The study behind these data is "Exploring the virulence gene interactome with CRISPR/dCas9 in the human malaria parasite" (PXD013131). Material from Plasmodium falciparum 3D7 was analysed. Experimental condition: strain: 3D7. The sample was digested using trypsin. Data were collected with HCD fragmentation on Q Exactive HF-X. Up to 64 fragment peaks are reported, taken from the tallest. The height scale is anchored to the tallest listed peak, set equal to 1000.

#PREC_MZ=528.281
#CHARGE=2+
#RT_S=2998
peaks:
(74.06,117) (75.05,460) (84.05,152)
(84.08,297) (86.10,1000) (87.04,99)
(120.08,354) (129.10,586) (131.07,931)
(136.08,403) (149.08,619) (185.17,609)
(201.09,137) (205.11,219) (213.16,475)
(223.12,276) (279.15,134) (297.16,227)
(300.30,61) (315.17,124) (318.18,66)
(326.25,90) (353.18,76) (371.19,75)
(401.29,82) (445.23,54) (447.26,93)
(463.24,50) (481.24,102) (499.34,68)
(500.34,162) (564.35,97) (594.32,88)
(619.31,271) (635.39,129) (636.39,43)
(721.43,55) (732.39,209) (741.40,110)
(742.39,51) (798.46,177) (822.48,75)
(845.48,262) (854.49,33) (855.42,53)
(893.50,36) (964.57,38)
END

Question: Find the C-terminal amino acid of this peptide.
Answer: K, lysine.

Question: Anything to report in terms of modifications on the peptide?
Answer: No modifications to list.

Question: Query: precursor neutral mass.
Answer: 1054.547 Da, i.e. (m/z − 1.00728) × 2.

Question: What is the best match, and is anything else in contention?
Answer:
1. NSLFLYGNK: almost certain

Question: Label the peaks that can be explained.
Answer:
mz,ion
84.08,K-NH3 immonium
86.10,L/I immonium
120.08,F immonium
129.10,y1-H2O
136.08,Y immonium
297.16,b3-H2O
315.17,b3
318.18,y3
371.19,y6++
481.24,y4
594.32,y5
741.40,y6
854.49,y7

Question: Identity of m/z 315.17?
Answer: Ion b3 is the peak at m/z 315.17: the first 3 residues (NSL), charge 1+.

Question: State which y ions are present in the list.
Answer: y3, y4, y5, y6 and y7.

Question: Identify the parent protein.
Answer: RAVE complex protein Rav1 C-terminal domain-containing protein (PF3D7_0804500, A0A143ZZV5), residues 1821 to 1829.